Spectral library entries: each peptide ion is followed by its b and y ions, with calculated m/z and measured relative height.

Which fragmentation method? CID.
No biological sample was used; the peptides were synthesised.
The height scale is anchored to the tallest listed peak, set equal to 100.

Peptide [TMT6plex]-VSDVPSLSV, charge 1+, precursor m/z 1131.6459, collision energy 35
[
  329.24,2 (b1)
  416.27,5 (b2)
  502.29,4 (y5)
  531.30,100 (b3)
  601.36,1 (y6)
  630.37,77 (b4)
  727.42,4 (b5)
  814.45,14 (b6)
  927.53,33 (b7)
  1014.57,22 (b8)
]

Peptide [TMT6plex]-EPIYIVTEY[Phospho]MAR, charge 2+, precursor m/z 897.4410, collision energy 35
[
  359.21,69 (b1)
  377.20,7 (y3)
  456.27,5 (b2)
  475.20,17 (y7 2+)
  531.74,2 (y8 2+)
  620.23,2 (y4)
  669.81,7 (y10 2+)
  718.34,27 (y11 2+)
  732.41,2 (b4)
  749.27,2 (y5)
  845.50,2 (b5)
  850.32,11 (y6)
  949.38,2 (y7)
  1045.61,2 (b7)
  1062.47,1 (y8)
  1174.66,3 (b8)
  1225.53,2 (y9)
  1338.62,21 (y10)
  1417.69,21 (b9)
  1435.67,100 (y11)
  1619.76,4 (b11)
]

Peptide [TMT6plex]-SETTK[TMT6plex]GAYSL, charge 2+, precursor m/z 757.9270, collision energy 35
[
  317.20,4 (b1)
  446.24,14 (b2)
  503.30,21 (b5 2+)
  510.26,2 (y5)
  531.81,17 (b6 2+)
  547.29,6 (b3)
  567.33,49 (b7 2+)
  648.86,100 (b8 2+)
  692.38,51 (b9 2+)
  867.51,6 (y6)
  968.56,7 (y7)
  1005.60,3 (b5)
  1062.62,2 (b6)
  1069.61,15 (y8)
  1133.66,3 (b7)
  1198.65,7 (y9)
]

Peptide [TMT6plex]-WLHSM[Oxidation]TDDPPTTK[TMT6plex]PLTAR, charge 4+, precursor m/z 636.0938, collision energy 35
[
  230.65,2 (y4 2+)
  333.70,2 (b3 2+)
  377.22,3 (b4 2+)
  416.25,2 (b1)
  437.60,4 (y10 3+)
  450.73,2 (b5 2+)
  460.29,1 (y4)
  501.26,2 (b6 2+)
  508.33,3 (y7 2+)
  529.33,4 (b2)
  547.97,1 (y13 3+)
  557.34,4 (y5)
  558.85,6 (y8 2+)
  607.38,18 (y9 2+)
  616.28,42 (b8 2+)
  625.99,2 (y15 3+)
  655.90,100 (y10 2+)
  662.34,2 (b13 3+)
  666.39,6 (b3)
  713.42,4 (y11 2+)
  753.42,2 (b4)
  766.07,2 (b16 3+)
  770.93,4 (y12 2+)
  789.75,2 (b17 3+)
  821.45,6 (y13 2+)
  894.97,1 (y14 2+)
]

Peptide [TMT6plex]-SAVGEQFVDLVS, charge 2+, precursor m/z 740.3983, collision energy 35
[
  673.37,33 (b5)
  1047.57,67 (b8)
  1162.59,100 (b9)
  1163.59,33 (y11)
]

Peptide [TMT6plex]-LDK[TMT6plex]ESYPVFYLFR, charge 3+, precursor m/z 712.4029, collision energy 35
[
  322.19,2 (y2)
  343.25,6 (b1)
  408.27,7 (b3 2+)
  435.27,3 (y3)
  458.28,48 (b2)
  471.27,3 (y7 2+)
  472.79,34 (b4 2+)
  516.31,34 (b5 2+)
  596.31,1 (y9 2+)
  597.84,38 (b6 2+)
  598.33,30 (y4)
  646.37,17 (b7 2+)
  660.83,3 (y10 2+)
  695.90,31 (b8 2+)
  745.40,11 (y5)
  769.44,63 (b9 2+)
  815.54,1 (b3)
  839.46,100 (y11 2+)
  844.47,7 (y6)
  850.97,61 (b10 2+)
  896.98,25 (y12 2+)
  907.51,21 (b11 2+)
  941.52,57 (y7)
  944.58,3 (b4)
  981.04,21 (b12 2+)
  1031.61,1 (b5)
  1104.59,8 (y8)
  1191.62,12 (y9)
  1194.68,7 (b6)
  1320.66,4 (y10)
]